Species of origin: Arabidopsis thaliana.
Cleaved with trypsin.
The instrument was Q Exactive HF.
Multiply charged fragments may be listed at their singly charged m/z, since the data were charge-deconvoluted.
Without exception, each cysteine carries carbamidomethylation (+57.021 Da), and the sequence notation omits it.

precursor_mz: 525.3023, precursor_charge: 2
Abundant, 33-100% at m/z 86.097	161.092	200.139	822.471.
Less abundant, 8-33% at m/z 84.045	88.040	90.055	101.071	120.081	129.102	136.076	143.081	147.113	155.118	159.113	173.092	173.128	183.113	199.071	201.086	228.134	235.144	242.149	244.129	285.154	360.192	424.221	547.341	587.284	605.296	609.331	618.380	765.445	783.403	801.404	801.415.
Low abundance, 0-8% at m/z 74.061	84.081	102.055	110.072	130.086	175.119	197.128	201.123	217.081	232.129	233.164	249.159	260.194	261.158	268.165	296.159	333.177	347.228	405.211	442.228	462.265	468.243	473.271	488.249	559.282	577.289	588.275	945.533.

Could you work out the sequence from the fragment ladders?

Neutral mass 1048.590 Da (precursor m/z 525.3023, 2+).

Here is the y series, read from the C-terminus and starting from water plus a proton (19.018):
y1 147.113: +128.095 = K
y2 260.194: +113.081 = L/I
y3 347.228: +87.034 = S
y5 547.341: +200.113 = perhaps L/I + S, or T + V (order unknown)
y6 618.380: +71.039 = A
y7 765.445: +147.065 = F
y8 822.471: +57.026 = G
From the final y ion to the full peptide (MH+): 227.13 = perhaps A + R, or L/I + N, or Q + V (order unknown)

b-ion ladder, read starting at the N-terminus, from a single proton (1.007):
b2 228.134: +227.127 = perhaps A + R, or L/I + N, or Q + V (order unknown)
b3 285.154: +57.020 = G

Combined: [227.127]GFA[200.113]SLK. These steps give only the mass of each gap. I and L are not distinguished.

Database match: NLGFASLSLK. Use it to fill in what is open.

- NL: calculated 227.127, observed 227.127
- SL: calculated 200.116, observed 200.113
Peptide mass: 1048.592 Da (calculated).

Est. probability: 99%
Peak labels: 86.097 is imm(L/I); 200.139 is a2; 822.471 is y8; 228.134 is b2; 120.081 is imm(F); 618.380 is y6; 147.113 is y1; 183.113 is int(SL-H2O); 129.102 is y1-H2O; 173.128 is int(SL-CO); 765.445 is y7; 285.154 is b3; 547.341 is y5; 130.086 is y1-NH3; 84.081 is imm(K-NH3); 347.228 is y3; 201.123 is int(SL); 260.194 is y2